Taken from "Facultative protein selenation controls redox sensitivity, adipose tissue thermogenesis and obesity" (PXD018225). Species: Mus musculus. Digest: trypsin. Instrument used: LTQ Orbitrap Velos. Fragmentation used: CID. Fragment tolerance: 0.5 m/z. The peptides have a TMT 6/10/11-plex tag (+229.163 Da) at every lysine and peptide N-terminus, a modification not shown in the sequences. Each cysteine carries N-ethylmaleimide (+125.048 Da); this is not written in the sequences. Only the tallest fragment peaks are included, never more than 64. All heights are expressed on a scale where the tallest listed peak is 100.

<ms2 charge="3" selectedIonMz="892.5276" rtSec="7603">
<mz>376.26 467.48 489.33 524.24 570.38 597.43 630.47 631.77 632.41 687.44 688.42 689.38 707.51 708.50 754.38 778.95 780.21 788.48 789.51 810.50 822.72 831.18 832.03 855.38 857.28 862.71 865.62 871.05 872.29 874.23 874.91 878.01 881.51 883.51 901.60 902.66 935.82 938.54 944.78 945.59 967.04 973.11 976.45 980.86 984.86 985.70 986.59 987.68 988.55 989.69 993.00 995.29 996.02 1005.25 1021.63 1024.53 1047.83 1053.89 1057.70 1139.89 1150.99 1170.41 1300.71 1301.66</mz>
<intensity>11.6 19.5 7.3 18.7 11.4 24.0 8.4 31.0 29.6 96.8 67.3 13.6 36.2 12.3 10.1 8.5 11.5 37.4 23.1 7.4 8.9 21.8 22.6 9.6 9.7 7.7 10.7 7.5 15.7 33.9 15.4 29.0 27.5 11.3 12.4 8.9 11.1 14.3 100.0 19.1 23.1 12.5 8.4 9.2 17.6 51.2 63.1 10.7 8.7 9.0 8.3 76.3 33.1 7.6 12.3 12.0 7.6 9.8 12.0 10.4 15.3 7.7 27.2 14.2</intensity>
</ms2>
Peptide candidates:
#1 GIAVHPELFS[Dehydrated]IDNGLLTPTLK - 0.85
Modifications: dehydration on S10; Elemental formula: C119[13C]8H205N27[15N]2O33; Mass error: +5.5 ppm; Explained intensity: 44%; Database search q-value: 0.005; Organism: Mus musculus; Precursor neutral mass: 2674.561 Da; Order taken from the database: G1-V4, H5-E7, L8-F9, D12-L15, P18-T19
Ion assignments:
ion	m/z
y1	376.26
b7 2+	467.48
y2	489.33
b4	570.38
b9 2+	597.43
b10 2+	631.77
y4	687.44
b5 or y11 2+	707.51
y5	788.48
y5 iso1	789.51
y14 2+	872.29
y6-H2O	883.51
y6	901.60
y6 iso1	902.66
b16 2+	944.78
b17 2+	995.29
y17 2+	1053.89
b20 2+	1150.99
y10	1300.71
y10 iso1	1301.66